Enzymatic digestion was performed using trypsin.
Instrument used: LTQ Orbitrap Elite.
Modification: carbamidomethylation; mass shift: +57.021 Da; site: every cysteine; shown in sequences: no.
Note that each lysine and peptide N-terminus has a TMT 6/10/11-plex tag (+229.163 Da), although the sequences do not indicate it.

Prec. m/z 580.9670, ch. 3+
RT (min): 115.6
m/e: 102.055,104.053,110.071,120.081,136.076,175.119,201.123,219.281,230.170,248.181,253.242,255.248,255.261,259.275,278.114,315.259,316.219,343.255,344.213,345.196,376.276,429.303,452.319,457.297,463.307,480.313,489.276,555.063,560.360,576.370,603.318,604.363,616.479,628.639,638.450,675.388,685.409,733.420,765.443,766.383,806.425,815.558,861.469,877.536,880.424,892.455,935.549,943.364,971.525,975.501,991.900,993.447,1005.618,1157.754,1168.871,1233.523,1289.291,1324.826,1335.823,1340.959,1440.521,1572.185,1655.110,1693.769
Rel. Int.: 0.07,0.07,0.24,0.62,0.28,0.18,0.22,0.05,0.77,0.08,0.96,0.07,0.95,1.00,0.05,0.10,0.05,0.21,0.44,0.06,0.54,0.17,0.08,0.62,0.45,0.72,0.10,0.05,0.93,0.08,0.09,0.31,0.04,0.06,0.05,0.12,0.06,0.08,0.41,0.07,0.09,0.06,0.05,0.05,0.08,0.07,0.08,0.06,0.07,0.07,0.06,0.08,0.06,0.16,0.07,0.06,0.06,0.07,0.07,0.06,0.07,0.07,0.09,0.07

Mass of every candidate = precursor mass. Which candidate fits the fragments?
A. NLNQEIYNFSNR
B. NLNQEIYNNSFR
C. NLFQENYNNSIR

Option C: NLFQENYNNSIR. Totals of matched b and y ions: 3 for A, 3 for B and 10 for C.

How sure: almost certain, 99%
Labelled peaks:
102.06 Imm-E
120.08 Imm-F
136.08 Imm-Y
175.12 y1
230.17 tag ion
316.22 a1
344.21 b1
429.30 a2
457.30 b2
489.28 y4
576.37 a3
603.32 y5
604.36 b3
766.38 y6
861.47 b5
880.42 y7
975.50 b6